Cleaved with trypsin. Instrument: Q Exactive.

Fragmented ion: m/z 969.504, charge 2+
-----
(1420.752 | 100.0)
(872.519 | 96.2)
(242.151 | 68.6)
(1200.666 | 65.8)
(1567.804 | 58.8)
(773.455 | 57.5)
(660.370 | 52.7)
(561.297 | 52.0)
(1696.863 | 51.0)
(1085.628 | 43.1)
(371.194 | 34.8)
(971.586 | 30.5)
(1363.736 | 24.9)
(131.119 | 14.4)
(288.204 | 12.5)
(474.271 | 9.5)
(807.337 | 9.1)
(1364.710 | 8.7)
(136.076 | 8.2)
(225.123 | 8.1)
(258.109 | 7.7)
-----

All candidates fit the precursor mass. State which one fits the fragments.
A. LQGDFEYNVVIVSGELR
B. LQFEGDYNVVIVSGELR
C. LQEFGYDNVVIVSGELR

Chosen: C (LQEFGYDNVVIVSGELR).

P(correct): 99%
What each peak is: 136.076 immonium Y, 225.123 b2-NH3, 242.151 b2, 258.109 QE internal, 288.204 y2, 371.194 b3, 474.271 y4, 561.297 y5, 660.370 y6, 773.455 y7, 872.519 y8, 971.586 y9, 1085.628 y10, 1200.666 y11, 1363.736 y12, 1420.752 y13, 1567.804 y14, 1696.863 y15